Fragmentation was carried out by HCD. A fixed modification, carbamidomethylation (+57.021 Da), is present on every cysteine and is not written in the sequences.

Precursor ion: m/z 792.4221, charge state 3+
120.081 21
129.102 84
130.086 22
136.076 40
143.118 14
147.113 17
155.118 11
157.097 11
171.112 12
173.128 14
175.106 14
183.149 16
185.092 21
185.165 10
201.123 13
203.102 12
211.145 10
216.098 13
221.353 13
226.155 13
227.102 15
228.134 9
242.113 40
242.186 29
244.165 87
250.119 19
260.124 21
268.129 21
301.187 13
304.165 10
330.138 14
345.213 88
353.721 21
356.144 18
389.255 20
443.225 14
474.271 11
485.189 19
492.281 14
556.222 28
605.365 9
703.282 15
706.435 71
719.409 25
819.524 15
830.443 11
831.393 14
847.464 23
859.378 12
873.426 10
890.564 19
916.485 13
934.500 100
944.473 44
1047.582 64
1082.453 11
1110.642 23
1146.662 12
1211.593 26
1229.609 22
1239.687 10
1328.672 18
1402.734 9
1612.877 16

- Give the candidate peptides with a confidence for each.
  IKFPEEEAPSTVLSQNLFTPK - secure

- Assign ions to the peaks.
  - 120.081: immonium F
- 129.102: y1-H2O
- 130.086: y1-NH3
- 147.113: y1
- 157.097: PS-CO internal
- 173.128: TV-CO internal
- 185.092: PS internal
- 201.123: TV internal
- 216.098: SQ internal
- 226.155: y2-H2O
- 227.102: PE internal
- 228.134: NL internal
- 242.186: b2
- 244.165: y2
- 330.138: SQN internal
- 345.213: y3
- 356.144: PEE internal
- 389.255: b3
- 443.225: LSQN internal
- 474.271: y4-H2O
- 485.189: PEEE internal
- 492.281: y4
- 556.222: PEEEA internal
- 605.365: y5
- 719.409: y6
- 830.443: y7-NH3
- 847.464: y7
- 916.485: y8-H2O
- 934.500: y8
- 944.473: b8
- 1047.582: y9
- 1146.662: y10
- 1211.593: b11-H2O
- 1229.609: b11
- 1328.672: b12

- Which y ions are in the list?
  y1, y2, y3, y4, y5, y6, y7, y8, y9 and y10.

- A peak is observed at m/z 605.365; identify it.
  The signal at m/z 605.365 is annotated y5: the last 5 residues (LFTPK), charge 1+.